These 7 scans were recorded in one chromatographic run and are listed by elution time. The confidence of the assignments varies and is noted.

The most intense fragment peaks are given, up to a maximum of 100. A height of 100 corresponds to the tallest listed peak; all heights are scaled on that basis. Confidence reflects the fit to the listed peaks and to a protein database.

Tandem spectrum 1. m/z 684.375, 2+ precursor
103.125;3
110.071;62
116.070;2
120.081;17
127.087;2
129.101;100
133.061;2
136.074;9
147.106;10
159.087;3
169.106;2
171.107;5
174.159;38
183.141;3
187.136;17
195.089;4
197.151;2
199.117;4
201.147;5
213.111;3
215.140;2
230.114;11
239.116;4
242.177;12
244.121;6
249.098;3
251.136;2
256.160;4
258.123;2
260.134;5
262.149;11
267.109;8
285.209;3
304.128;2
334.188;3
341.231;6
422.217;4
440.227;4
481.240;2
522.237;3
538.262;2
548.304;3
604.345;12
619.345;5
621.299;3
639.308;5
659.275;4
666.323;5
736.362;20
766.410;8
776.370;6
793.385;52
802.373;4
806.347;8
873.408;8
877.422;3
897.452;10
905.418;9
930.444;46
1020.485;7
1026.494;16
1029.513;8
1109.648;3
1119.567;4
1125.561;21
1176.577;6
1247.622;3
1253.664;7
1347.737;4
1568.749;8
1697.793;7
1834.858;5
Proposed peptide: LKVEMFATSAAAK selected as M+1
ID confidence: probable
Modifications: none; Formula: C61H103N15O18S; Matched intensity: 27%
Marked peaks: F immonium (120.081); y1-H2O (129.101); y9-H2O^2 (440.227); y6 (548.304); y7 (619.345); y8 (766.410); y9 (897.452); y10 (1026.494); y11 (1125.561); y12 (1253.664)

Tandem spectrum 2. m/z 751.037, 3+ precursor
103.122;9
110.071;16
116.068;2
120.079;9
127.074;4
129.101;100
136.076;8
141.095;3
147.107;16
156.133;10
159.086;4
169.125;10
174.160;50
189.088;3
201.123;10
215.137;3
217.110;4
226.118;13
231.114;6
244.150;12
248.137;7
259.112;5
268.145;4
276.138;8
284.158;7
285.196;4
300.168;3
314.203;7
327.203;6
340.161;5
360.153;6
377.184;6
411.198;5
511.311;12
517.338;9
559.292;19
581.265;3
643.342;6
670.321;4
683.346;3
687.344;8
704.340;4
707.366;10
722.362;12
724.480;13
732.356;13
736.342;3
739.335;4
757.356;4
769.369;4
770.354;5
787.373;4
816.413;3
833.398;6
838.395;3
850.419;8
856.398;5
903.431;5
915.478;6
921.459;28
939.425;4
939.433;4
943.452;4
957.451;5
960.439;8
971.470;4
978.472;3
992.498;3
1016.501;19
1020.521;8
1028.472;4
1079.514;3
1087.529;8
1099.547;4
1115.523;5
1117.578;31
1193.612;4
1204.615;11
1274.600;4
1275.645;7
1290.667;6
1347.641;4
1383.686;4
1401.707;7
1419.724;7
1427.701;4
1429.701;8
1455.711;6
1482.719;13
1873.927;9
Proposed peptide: QFTPQNASTASPVAQYQFHK selected as M+1
ID confidence: confident
Modifications: none; Formula: C101H148N28O31; Matched intensity: 48%
Marked peaks: H immonium (110.071); F immonium (120.079); y1-H2O (129.101); Y immonium (136.076); a2 (248.137); b2-NH3 (259.112); b2 (276.138); int SPV (284.158); int PQN (340.161); b3-NH3 (360.153); b3 (377.184); int PQNA (411.198); y4 (559.292); int PVAQYQ (687.344); y5 (722.362); y13^2 (732.356); b7-H2O (769.369); b7-NH3 (770.354); b7 (787.373); y6-NH3 (833.398); y6 (850.419); b8-H2O (856.398); y7 (921.459); b9-H2O (957.451); y8 (1020.521); b10-H2O (1028.472); b11-H2O (1115.523); y9 (1117.578); y10 (1204.615); y11 (1275.645); y17 (1873.927)

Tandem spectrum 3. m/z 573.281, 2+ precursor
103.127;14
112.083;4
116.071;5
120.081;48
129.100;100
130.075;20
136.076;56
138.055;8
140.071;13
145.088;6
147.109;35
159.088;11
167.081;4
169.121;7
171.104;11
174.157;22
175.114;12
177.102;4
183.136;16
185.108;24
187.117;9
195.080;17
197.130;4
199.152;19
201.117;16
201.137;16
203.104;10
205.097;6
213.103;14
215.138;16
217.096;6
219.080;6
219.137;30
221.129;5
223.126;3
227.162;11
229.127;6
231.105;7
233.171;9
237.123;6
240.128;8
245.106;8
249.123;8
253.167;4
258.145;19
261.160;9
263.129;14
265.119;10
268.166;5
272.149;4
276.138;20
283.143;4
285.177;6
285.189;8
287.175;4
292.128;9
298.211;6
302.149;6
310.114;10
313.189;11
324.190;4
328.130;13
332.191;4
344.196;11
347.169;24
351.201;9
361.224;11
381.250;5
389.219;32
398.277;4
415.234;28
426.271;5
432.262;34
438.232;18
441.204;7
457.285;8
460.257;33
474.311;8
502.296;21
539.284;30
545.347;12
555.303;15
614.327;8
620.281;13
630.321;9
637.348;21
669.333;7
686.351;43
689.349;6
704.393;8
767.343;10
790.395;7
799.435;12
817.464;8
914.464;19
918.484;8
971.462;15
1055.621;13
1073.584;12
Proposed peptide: ETDLFTYQK selected as M+1
ID confidence: probable
Modifications: none; Formula: C52H77N11O18; Matched intensity: 19%
Marked peaks: F immonium (120.081); Y immonium (136.076); a2 (203.104); y2-NH3 (258.145); y3 (438.232); y4 (539.284); y5 (686.351); y6 (799.435); y7 (914.464)

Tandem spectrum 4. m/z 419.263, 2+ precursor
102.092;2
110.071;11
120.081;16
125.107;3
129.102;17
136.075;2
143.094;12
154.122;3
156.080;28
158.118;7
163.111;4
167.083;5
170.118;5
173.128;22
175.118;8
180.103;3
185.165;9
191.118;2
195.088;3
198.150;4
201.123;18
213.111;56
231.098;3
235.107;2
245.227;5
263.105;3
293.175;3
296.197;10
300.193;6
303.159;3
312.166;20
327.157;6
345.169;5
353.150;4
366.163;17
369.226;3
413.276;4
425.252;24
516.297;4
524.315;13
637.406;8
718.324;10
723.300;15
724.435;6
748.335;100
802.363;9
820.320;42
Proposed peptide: LSLVLVGH
ID confidence: confident
Modifications: none; Formula: C39H68N10O10; Matched intensity: 26%
Marked peaks: H immonium (110.071); a2 (173.128); y2-H2O (195.088); b2 (201.123); b3-H2O (296.197); int SLV (300.193); y3 (312.166); b4 (413.276); y4 (425.252); y5 (524.315); y6 (637.406); y7 (724.435)

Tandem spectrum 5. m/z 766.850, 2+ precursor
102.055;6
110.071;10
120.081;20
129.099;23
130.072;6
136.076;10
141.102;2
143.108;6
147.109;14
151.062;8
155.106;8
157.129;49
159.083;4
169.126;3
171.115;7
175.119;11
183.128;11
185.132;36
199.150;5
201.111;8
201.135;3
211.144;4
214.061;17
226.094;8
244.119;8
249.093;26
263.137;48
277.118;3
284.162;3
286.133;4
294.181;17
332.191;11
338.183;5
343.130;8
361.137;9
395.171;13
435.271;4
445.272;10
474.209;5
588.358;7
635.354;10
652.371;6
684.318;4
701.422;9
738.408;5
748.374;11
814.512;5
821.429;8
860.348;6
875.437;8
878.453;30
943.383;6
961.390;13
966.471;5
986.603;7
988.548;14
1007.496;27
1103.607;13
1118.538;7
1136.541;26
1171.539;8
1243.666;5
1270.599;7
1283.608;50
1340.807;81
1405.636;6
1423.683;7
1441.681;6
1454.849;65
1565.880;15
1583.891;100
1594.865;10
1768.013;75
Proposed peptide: TM(ox)FEEGWAEFIR selected as M+1
ID confidence: confident
Modifications: oxidation on M2; Formula: C70H98N16O21S; Matched intensity: 20%
Marked peaks: E immonium (102.055); F immonium (120.081); y1 (175.119); b2 (249.093); y3 (435.271); y5 (635.354); y6 (821.429); y7 (878.453); y8 (1007.496); y9-H2O (1118.538); y9 (1136.541); y10 (1283.608)

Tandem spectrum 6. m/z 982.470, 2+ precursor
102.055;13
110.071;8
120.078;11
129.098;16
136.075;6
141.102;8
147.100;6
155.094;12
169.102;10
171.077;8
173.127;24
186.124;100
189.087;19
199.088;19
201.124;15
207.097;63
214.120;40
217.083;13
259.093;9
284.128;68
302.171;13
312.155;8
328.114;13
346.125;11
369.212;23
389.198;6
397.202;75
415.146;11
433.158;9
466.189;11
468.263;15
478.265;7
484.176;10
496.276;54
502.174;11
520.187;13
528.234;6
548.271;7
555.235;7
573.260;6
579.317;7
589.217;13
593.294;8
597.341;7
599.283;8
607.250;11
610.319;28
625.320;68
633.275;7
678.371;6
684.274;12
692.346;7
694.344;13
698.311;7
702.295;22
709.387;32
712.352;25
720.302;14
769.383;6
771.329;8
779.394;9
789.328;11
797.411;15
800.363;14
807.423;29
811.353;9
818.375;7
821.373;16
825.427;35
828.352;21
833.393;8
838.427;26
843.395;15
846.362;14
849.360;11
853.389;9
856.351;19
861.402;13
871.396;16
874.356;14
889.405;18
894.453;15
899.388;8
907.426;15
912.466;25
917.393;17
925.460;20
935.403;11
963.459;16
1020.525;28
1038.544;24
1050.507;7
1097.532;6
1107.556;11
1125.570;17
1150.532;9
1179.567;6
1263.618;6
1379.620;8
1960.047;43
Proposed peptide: SLSSSSQSPGLSMSSSIYR selected as M+3
ID confidence: possible
Marked peaks: Y immonium (136.075); a2 (173.127); b2 (201.124); y11^2 (599.283); y5 (625.320); y6-H2O (694.344); y6 (712.352); a9 (833.393); y7 (843.395); b9 (861.402); y11-H2O (1179.567)

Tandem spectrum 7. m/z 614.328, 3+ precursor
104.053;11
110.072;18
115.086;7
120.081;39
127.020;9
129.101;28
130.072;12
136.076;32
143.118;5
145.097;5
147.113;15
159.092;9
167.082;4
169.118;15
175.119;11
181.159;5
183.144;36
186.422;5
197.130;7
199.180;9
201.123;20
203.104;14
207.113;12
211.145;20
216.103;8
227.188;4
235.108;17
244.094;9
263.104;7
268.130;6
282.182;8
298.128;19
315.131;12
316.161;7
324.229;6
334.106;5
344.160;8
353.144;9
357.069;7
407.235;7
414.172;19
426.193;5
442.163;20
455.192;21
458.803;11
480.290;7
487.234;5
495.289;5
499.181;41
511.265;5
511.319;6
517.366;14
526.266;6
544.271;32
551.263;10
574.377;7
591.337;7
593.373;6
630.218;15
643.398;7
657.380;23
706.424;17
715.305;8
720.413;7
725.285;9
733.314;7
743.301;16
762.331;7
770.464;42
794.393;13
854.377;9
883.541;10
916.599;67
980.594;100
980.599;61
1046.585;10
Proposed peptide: QDAMDSLVPILLHM(ox)LK selected as M+1
ID confidence: confident
Modifications: oxidation on M14; Formula: C81H138N20O24S2; Matched intensity: 34%
Marked peaks: M immonium (104.053); H immonium (110.072); y1-H2O (129.101); y1 (147.113); b2 (244.094); b3 (315.131); int PIL (324.229); int MDS (334.106); y3 (407.235); int PILLH (574.377); b6-H2O (630.218); y5 (657.380); b7-H2O (743.301); y6 (770.464); y7 (883.541); y8-CH4SO (916.599); y8 (980.594)

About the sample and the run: The proteins underwent trypsin digestion.